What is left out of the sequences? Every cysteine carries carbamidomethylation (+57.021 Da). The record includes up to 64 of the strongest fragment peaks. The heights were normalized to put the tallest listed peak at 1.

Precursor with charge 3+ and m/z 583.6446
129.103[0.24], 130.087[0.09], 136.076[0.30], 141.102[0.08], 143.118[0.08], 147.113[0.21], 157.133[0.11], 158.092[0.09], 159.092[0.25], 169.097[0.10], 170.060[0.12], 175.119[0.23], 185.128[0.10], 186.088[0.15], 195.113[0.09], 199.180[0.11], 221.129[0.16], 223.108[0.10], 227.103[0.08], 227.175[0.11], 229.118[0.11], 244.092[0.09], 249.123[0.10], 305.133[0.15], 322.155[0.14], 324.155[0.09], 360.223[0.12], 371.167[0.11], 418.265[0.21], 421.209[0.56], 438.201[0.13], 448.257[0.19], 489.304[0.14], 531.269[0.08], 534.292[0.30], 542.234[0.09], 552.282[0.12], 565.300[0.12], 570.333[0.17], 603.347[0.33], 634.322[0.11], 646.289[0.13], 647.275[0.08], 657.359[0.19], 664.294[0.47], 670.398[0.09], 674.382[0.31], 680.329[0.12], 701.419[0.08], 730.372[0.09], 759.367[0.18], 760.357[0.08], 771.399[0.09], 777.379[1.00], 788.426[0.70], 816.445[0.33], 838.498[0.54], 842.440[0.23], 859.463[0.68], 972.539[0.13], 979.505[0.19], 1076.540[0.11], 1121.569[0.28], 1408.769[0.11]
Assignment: QDPPPELLANANAIGTK
Match confidence: 99%
Modified residues: none
Elemental formula: C76H125N21O26
From protein: UDP-glucose 4-epimerase (BJF96_g8849, A0A2J8E370)
Residues: 357-373
Organism: Verticillium dahliae
Order not shown by the fragments: Q1-D2, P5-E6, I14-T16
Peak identities:
- y1-H2O, 129.103
- y1-NH3, 130.087
- y1, 147.113
- LA-CO internal, 157.133
- AN-CO internal, 158.092
- LA internal, 185.128
- AN internal, 186.088
- PP internal, 195.113
- LL-CO internal, 199.180
- PE internal, 227.103
- LL internal, 227.175
- b2, 244.092
- PPE internal, 324.155
- ANAN internal, 371.167
- y4, 418.265
- PPPE internal, 421.209
- b4, 438.201
- y5, 489.304
- PPPEL internal, 534.292
- y6, 603.347
- b6-H2O, 646.289
- b6-NH3, 647.275
- y7-NH3, 657.359
- b6, 664.294
- y7, 674.382
- b7-H2O, 759.367
- b7-NH3, 760.357
- y8-NH3, 771.399
- b7, 777.379
- y8, 788.426
- y9-NH3, 842.440
- y9, 859.463
- y10, 972.539
- y14, 1408.769

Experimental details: The sample was prepared from Verticillium dahliae JR2. Experimental condition: strain: JR2; material: mycelium; medium: simulated xylem medium; time: 2 days; extract: GFP pull-down eluate. Peptides were generated by digestion with trypsin. For these measurements the instrument was Q Exactive HF. Processing: isotope clusters collapsed and converted to charge 1; other peaks left as measured.